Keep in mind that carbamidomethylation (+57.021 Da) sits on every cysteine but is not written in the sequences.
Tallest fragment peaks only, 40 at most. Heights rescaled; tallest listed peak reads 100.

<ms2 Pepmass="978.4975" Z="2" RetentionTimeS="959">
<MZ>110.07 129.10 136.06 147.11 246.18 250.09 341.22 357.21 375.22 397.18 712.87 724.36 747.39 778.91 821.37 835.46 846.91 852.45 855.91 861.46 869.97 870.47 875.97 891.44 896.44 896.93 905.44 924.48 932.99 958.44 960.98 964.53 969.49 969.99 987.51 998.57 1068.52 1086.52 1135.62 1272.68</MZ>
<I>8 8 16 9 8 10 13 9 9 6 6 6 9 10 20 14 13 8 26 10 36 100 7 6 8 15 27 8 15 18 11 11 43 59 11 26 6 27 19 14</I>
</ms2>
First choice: CGS(-h2o)LGNIHHKPGGGQVEVK - 90%
Modifications: dehydration on S3 | Molecular formula: C83H134N28O25S | Precursor mass error: +0.5 ppm | Matched intensity: 81% | Cleavages seen: 10 of 18 | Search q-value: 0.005 | Measured neutral mass: 1954.980 Da | Stretches of unproven order: C1-G2, G5-I7, P11-V16
Fragment assignments: 147.11 y1, 246.18 y2, 375.22 y3, 870.47 y9, 998.57 y10, 1135.62 y11, 1272.68 y12, 778.91 y15 2+, 835.46 y16 2+, 869.97 y17 2+, 821.37 b8, 958.44 b9, 1086.52 b10, 855.91 b17 2+, 905.44 b18 2+, 129.10 y1-H2O, 357.21 y3-H2O, 852.45 y9-H2O, 861.46 y17-NH3 2+, 1068.52 b10-H2O, 846.91 b17-H2O 2+, 896.44 b18-H2O 2+, 896.93 b18-NH3 2+, 969.49 precursor-H2O 2+, 969.99 precursor-NH3 2+, 397.18 int(PGGGQ), 110.07 immonium H

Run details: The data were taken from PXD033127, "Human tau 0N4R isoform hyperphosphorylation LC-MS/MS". Species of origin: Homo sapiens. Sample conditions: material: recombinant tau 0N4R protein; genotype: wild type tau; treatment: PKA then GSK-3beta phosphorylation. Digested with trypsin. Data acquired on Q Exactive.